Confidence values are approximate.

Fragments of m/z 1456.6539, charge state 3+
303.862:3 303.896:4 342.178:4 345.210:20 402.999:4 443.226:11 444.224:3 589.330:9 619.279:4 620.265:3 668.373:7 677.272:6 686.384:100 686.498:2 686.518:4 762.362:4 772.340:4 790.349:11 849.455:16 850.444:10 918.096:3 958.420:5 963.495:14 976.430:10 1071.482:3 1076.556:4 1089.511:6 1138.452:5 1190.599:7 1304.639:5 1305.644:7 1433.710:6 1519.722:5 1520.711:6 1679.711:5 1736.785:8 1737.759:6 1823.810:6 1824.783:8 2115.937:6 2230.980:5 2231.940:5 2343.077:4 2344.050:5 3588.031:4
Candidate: EVEFDGIWIDMNEVSNFIDGSFSGC(+57.02)SQNNLNYPPFTPK
Probability correct: 90%
Modifications: carbamidomethylation on C25; Formula: C195H279N47O64S2; Precursor mass error: -1.5 ppm; Intensity explained: 73%; Bond coverage: 17 of 37; From protein: Sucrase-isomaltase, intestinal (Mgam, A0A571BF69); Location: 494-531; Stretches of unproven order: E1-D5, D10-F17, I18-F22, G24-C25, S26-Q27, P34-F35, T36-K38
Peaks accounted for: y3 at 345.210; y5 at 589.330; y6 at 686.384; y7 at 849.455; y8 at 963.495; y9 at 1076.556; y10 at 1190.599; y11 at 1304.639; y13 at 1519.722; y15 at 1736.785; y16 at 1823.810; y21 at 2343.077; b5 at 620.265; b6 at 677.272; b7 at 790.349; b8 at 976.430; b9 at 1089.511; y6-H2O at 668.373; b7-H2O at 772.340; b8-H2O at 958.420; a7 at 762.362; int(PPF) at 342.178; int(PPFT) at 443.226; y11 isotope at 1305.644

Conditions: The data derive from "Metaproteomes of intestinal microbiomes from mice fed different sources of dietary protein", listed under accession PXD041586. Cleavage enzyme: trypsin. Spectra from Q Exactive HF, fragmentation method HCD.